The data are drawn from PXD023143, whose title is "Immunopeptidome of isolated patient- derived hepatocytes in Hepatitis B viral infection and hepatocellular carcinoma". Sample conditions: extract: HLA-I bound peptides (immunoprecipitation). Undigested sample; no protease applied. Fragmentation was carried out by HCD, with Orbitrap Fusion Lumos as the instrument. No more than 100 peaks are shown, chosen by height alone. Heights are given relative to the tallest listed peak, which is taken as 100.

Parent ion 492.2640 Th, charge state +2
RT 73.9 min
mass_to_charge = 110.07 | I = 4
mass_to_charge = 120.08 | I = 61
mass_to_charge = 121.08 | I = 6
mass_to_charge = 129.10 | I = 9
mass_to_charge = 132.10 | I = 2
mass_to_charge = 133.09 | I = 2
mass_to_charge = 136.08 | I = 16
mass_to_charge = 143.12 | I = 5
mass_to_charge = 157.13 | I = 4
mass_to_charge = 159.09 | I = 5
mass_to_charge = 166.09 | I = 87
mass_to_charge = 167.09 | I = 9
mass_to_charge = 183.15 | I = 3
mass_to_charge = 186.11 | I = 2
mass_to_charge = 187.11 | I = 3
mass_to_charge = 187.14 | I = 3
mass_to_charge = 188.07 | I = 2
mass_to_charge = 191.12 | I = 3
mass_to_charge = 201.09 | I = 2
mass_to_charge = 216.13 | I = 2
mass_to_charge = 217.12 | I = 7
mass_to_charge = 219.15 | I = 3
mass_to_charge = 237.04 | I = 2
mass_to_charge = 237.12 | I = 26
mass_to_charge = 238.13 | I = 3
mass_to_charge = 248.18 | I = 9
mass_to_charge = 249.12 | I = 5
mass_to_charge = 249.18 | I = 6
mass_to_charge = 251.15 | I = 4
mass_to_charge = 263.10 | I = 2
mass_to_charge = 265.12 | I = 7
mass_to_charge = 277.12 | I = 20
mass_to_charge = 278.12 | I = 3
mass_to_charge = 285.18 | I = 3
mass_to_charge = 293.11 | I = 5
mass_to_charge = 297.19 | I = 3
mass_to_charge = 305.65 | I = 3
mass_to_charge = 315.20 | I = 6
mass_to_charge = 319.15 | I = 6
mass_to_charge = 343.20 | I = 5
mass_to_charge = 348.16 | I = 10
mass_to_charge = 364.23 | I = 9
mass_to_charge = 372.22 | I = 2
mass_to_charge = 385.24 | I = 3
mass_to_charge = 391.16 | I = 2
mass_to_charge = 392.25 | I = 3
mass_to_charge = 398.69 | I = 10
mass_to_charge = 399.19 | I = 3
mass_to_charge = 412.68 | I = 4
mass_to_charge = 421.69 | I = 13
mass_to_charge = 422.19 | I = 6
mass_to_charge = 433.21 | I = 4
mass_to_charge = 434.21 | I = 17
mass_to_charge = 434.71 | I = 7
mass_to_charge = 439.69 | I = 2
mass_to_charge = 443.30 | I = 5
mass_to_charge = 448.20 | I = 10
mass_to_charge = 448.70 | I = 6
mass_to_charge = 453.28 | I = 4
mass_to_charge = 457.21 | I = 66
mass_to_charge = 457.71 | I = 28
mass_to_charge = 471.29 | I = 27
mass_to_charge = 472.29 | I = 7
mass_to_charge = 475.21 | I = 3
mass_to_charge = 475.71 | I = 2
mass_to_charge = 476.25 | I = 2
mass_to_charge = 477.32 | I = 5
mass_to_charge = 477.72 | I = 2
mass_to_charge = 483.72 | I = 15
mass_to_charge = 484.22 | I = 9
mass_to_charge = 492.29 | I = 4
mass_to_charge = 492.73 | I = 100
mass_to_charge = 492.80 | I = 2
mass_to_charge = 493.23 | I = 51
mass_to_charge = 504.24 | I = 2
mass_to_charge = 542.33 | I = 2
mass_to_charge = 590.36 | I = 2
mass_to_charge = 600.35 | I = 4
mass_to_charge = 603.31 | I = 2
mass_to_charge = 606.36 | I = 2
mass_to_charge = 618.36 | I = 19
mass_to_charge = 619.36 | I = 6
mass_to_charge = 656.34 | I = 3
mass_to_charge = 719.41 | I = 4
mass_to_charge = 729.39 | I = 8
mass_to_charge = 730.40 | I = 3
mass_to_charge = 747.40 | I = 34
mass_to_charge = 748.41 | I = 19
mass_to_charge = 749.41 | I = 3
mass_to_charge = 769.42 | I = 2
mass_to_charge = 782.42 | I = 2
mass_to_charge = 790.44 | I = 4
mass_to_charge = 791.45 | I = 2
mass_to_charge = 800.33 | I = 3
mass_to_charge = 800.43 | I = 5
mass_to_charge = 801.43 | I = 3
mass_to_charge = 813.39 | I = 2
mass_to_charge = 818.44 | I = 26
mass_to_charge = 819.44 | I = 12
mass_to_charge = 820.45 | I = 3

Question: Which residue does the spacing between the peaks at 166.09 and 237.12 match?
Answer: The interval measures 71.03 and matches alanine (A), residue mass 71.04.

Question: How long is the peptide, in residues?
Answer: 9 residues in total.

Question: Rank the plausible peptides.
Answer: KSVGVFEAF
Confidence: near certain
Other contenders: nothing close

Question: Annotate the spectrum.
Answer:
166.09 y1+
120.08 immonium F
747.40 b7+
471.29 b5+
237.12 y2+
818.44 b8+
277.12 int. FE
748.41 b7+ isotope
618.36 b6+
819.44 b8+ isotope
348.16 y3-H2O+
167.09 y1+ isotope
729.39 b7-H2O+
472.29 b5+ isotope
315.20 b3+
121.08 immonium F isotope
619.36 b6+ isotope
443.30 a5+
249.12 int. FE-CO
343.20 int. SVGV
800.43 b8-H2O+
790.44 a8+
433.21 int. GVFE
453.28 b5-H2O+
600.35 b6-H2O+
719.41 a7+
730.40 b7-H2O+ isotope
278.12 int. FE isotope
238.13 y2+ isotope
187.11 int. SV
297.19 b3-H2O+
801.43 b8-H2O+ isotope
820.45 b8+ 2nd isotope
749.41 b7+ 2nd isotope
791.45 a8+ isotope
372.22 b4+
590.36 a6+
201.09 int. EA
216.13 b2+

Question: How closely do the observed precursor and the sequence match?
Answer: The m/z should be 492.2635 in theory, so the error is +1.1 ppm.

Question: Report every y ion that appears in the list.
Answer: y1 and y2.

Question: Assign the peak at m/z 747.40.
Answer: m/z 747.40 is assigned as b7+, that is, the first 7 residues (KSVGVFE), charge 1+.